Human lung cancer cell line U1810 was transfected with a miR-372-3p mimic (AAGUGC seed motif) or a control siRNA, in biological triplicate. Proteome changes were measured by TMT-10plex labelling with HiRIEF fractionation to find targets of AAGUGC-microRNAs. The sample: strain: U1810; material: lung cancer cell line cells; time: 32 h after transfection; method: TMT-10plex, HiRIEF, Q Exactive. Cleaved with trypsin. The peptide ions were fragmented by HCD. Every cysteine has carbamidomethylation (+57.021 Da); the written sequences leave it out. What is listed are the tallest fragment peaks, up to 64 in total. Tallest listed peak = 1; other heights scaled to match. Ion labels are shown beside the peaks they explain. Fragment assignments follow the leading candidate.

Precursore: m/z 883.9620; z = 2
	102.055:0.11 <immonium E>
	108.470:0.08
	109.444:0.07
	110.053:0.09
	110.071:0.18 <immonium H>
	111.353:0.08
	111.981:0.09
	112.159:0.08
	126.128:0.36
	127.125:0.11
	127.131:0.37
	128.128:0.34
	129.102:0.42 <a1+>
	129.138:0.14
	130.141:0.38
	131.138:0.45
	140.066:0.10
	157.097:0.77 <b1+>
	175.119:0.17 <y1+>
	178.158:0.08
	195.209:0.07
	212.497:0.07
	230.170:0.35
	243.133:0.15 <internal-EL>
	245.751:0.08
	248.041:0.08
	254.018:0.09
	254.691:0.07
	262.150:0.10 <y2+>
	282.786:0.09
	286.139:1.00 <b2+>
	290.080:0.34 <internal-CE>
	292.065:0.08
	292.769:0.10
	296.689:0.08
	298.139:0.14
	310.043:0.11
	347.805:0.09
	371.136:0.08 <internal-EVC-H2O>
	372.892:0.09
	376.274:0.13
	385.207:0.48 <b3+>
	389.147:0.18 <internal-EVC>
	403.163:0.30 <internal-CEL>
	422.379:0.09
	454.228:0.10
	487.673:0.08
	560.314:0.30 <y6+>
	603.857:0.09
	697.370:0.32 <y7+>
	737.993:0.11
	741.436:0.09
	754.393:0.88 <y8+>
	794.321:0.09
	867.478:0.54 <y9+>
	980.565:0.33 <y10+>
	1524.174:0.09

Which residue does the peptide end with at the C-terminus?
Residue: arginine (R).

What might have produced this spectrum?
(carb)-LEVCELLLGHGAAVSR
ID confidence: 0.99
Other possibilities: -